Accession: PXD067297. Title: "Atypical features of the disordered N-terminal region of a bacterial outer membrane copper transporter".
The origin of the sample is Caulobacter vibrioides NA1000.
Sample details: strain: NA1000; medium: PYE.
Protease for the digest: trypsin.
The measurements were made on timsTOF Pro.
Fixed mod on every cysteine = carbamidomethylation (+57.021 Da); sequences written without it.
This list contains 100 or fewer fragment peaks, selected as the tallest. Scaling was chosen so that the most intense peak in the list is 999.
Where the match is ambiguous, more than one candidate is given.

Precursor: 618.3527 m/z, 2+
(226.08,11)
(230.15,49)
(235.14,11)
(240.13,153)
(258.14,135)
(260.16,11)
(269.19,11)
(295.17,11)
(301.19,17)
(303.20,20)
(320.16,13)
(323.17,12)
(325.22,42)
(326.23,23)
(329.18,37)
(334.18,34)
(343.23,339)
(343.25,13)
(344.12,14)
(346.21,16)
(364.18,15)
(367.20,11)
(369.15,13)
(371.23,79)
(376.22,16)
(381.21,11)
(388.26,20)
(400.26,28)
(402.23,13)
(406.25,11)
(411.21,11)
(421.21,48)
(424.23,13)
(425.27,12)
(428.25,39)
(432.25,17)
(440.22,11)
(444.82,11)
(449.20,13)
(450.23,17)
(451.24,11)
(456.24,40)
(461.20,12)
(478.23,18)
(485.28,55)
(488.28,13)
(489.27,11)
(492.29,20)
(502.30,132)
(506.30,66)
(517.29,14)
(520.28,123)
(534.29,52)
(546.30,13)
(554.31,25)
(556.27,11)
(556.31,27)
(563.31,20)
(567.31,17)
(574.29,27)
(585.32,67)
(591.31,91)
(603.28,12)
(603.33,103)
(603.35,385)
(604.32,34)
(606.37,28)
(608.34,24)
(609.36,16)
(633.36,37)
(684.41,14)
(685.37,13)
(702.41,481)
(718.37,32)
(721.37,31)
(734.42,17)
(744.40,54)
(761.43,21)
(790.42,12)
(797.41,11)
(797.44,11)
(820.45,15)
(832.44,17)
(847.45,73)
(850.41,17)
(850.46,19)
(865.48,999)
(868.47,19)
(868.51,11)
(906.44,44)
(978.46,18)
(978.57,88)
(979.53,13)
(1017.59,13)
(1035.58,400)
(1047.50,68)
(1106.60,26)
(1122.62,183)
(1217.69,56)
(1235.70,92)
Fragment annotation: y3 +LQK 388.26, y4 +N 502.30, y5 +T 603.35, y6 +V 702.41, y7 +Y 865.48, y8 +I 978.57, y9 +G 1035.58, y10 +S 1122.62, b3 +LSG 258.14, b4 +I 371.23, b5 +Y 534.29, b6 +V 633.36, b7 +T 734.42, y4-NH3 485.28, y5-H2O 585.32, y6-H2O 684.41, y6-NH3 685.37, y7-H2O 847.45, y7-H2O^2+ 424.23, b3-H2O 240.13, a3 230.15, a4 343.23, a5 506.30, prec 1235.70, int(IYV) 376.22, int(SGIY) 421.21, int(VTNL) 428.25, int(YVTN) 478.23
Shortlist:
#1 LSGIYVTNLQK (prob. 0.99)
Molecular formula: C56H94N14O17 | Calculated monoisotopic mass: 1234.6921 Da | Error: -1.0 ppm | Bond coverage: 8 of 10 | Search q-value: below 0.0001 | Protein: Glutathione reductase (CCNA_02387, A0A0H3C9N8) | Organism: Caulobacter vibrioides | Precursor neutral mass: 1234.691 Da | Order not fixed by the main ion series: L9-K11